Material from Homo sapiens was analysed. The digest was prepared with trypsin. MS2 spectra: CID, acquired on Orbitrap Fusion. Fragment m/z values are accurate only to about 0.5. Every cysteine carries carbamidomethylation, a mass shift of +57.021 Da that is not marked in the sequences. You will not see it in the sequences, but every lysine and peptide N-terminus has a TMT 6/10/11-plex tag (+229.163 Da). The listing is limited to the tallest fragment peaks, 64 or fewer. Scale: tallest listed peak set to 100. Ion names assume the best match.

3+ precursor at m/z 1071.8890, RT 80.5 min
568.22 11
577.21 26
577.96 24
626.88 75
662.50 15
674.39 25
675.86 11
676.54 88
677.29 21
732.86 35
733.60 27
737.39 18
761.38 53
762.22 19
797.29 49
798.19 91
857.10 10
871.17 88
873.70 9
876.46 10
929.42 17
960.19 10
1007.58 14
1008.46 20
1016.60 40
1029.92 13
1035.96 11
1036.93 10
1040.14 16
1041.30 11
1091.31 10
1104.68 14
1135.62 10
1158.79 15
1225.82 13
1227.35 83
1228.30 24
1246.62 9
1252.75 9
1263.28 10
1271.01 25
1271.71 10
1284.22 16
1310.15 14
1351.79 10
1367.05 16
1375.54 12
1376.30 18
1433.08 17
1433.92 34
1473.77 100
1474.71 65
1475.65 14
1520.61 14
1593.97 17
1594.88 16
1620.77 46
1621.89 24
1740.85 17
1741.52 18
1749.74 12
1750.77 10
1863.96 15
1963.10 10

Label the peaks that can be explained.
577.21 (y_5), 674.39 (y_6 +P), 761.38 (y_7 +S), 876.46 (y_8 +D), 1007.58 (y_9 +M), 1473.77 (y_13), 737.39 (y_13²⁺), 1620.77 (y_14 +F), 1749.74 (y_15 +E), 929.42 (b_6), 1016.60 (b_7 +S), 1252.75 (b_9 +HV), 626.88 (b_9²⁺), 1351.79 (b_10 +V), 676.54 (b_10²⁺), 732.86 (b_11²⁺ +L), 1593.97 (b_12 +E), 797.29 (b_12²⁺), 1740.85 (b_13 +F), 871.17 (b_13²⁺), 1040.14 (b_16²⁺ +PLQ), 1227.35 (b_19²⁺ +QMD), 1271.01 (b_20²⁺ +S), 1520.61 (b_25²⁺), 1246.62 (y_11-NH3), 1310.15 (b_21-H2O²⁺), 1135.62 (y_10 or b_8-H2O), 762.22 (y_7+i), 1474.71 (y_13+i), 1594.88 (b_12+i), 1621.89 (y_14+i), 1750.77 (y_15+i)

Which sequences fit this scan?
EVMQVLSHVVLEFPLQQMDSPLDSSR (0.99)